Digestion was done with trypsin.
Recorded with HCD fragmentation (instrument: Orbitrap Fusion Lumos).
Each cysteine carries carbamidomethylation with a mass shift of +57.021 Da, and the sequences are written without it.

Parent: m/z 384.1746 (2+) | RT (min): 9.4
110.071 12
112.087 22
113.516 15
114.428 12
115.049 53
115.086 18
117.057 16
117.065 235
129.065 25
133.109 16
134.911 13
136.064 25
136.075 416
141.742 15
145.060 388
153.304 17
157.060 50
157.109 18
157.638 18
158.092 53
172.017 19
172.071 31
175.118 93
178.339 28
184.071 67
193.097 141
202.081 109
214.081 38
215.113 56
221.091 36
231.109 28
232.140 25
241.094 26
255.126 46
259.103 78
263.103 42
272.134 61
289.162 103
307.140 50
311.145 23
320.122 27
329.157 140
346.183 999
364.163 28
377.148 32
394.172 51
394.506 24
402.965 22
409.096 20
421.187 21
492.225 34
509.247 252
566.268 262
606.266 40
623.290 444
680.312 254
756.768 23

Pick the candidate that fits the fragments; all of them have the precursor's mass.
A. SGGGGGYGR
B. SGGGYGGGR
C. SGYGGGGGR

The peptide is SGGGYGGGR (B). Ion types: b and y; matched: 10 for A, 12 for B and 7 for C.

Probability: 99%
Identified fragments:
  112.09 imm(R-NH3)
  115.05 GG internal
  117.07 a2
  136.08 imm(Y)
  145.06 b2
  157.11 y1-H2O
  158.09 y1-NH3
  172.07 GGG internal
  175.12 y1
  184.07 b3-H2O
  193.10 GY-CO internal
  202.08 b3
  215.11 y2-NH3
  221.09 GY internal
  231.11 a4
  232.14 y2
  241.09 b4-H2O
  255.13 y5^2+
  259.10 b4
  272.13 y3-NH3
  289.16 y3
  329.16 y4-NH3
  346.18 y4
  492.23 y5-NH3
  509.25 y5
  566.27 y6
  606.27 y7-NH3
  623.29 y7
  680.31 y8